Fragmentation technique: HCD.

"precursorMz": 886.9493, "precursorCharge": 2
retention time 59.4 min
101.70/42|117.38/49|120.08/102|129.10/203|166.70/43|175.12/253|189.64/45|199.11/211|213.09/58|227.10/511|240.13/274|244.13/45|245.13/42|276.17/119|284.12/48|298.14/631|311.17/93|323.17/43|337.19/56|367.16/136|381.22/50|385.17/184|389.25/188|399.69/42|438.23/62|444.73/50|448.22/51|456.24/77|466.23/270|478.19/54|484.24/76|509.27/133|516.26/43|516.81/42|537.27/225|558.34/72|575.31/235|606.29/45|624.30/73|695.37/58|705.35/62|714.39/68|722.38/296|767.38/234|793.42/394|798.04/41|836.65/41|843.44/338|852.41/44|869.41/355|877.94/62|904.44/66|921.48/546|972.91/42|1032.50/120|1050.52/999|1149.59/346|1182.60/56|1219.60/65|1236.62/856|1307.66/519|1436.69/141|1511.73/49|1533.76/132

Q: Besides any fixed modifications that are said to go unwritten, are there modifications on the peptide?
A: Yes, this peptide has cyclisation to pyroglutamate on the N-terminus.

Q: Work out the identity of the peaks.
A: 120.08: immonium F | 175.12: y1 | 199.11: int. PE-CO | 227.10: int. PE | 240.13: b2 | 276.17: y2 | 298.14: int. PEA | 337.19: b3 | 385.17: int. PEAS | 389.25: y3 | 438.23: a4 | 448.22: b4-H2O | 466.23: b4 | 484.24: int. PEASV | 509.27: a5 | 537.27: b5 | 575.31: y5 | 606.29: b6-H2O | 624.30: b6 | 705.35: b7-H2O | 722.38: y6 | 767.38: y14++ | 793.42: y7 | 852.41: b8 | 877.94: parent-H2O++ | 904.44: y8-NH3 | 921.48: y8 | 1032.50: y9-H2O | 1050.52: y9 | 1149.59: y10 | 1219.60: y11-NH3 | 1236.62: y11 | 1307.66: y12 | 1436.69: y13 | 1533.76: y14

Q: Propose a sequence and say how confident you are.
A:
* [Gln->pyro-Glu]-QKPEASVEQAFGELTR, very high

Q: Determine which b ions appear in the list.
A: b2, b3, b4, b5, b6 and b8.

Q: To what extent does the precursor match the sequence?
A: The theoretical value, m/z 886.9443, yields a relative error of +5.6 ppm.

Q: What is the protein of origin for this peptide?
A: Xin actin-binding repeat-containing protein 1 (XIRP1, Q702N8), residues 1516 to 1531.

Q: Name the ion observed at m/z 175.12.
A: The peak at m/z 175.12 comes from y1, that is, the last residue (R), charge 1+.